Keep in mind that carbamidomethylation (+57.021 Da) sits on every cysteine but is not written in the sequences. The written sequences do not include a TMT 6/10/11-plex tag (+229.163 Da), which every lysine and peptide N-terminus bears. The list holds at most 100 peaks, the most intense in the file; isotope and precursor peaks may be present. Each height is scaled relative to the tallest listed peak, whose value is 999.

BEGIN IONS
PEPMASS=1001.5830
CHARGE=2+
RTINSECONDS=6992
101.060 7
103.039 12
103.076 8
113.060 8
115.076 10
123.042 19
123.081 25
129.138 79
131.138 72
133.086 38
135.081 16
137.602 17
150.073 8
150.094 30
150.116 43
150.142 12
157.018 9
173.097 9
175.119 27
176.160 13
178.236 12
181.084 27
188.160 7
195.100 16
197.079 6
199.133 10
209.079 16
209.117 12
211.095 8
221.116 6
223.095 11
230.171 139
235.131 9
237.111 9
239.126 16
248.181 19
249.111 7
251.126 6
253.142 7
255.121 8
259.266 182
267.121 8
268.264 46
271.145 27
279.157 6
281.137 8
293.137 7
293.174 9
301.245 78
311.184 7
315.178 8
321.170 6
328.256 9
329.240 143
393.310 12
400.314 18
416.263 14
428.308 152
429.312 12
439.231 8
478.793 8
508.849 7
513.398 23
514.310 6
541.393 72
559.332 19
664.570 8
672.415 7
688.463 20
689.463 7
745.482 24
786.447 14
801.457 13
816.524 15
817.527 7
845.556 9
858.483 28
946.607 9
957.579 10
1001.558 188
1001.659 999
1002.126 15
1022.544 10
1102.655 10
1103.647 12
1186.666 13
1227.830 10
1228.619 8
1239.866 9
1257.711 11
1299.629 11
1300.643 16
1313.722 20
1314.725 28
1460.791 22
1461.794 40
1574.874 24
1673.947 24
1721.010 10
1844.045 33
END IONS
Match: unknown

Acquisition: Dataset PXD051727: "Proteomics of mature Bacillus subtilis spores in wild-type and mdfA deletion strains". Origin (species): Bacillus subtilis PY79. Experimental condition: strain: PY79; material: mature spores; extract: high pH reversed-phase peptide fraction; fraction: 8. The proteins had been digested by trypsin. MS used: Orbitrap Fusion.